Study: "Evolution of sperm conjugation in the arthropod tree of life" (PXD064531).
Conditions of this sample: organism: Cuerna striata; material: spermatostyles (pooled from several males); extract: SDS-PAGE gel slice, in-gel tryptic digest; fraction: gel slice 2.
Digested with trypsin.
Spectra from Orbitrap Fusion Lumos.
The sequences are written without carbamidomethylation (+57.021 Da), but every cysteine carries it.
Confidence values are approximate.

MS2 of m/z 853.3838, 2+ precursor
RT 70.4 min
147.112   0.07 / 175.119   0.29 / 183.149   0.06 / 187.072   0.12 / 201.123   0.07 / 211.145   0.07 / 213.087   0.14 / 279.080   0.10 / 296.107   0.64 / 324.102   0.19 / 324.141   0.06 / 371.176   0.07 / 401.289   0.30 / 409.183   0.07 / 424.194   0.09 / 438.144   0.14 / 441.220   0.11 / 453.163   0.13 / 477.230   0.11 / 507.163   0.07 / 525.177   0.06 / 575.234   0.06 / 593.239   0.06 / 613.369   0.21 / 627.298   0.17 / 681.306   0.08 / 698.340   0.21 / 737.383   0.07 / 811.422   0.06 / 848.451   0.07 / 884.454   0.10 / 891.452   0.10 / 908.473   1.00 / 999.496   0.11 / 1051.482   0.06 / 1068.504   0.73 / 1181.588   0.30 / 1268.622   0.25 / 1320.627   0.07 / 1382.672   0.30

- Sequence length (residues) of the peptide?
  13 residues in total.

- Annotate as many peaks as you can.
  y1	175.119
y3	441.220
y4	627.298
y5	698.340
y6	811.422
y7	908.473
y8	1068.504
y9	1181.588
y10	1268.622
y11	1382.672
b2	324.102
b3	438.144
b4	525.177
y3-NH3	424.194
y5-NH3	681.306
y7-NH3	891.452
y8-NH3	1051.482
b4-H2O	507.163
a2	296.107
internal-PI-CO	183.149
internal-SL	201.123
internal-PI	211.145
internal-LCP	371.176

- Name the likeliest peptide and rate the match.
  CYNSLCPIAWHER (prob. 99%)

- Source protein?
  Cytochrome c oxidase subunit (g.17823, A0A1B6GZV4, Cuerna arida), residues 102 to 114.

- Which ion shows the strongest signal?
  The peak at m/z 908.473 is assigned to y7, which represents the last 7 residues (PIAWHER), charge 1+.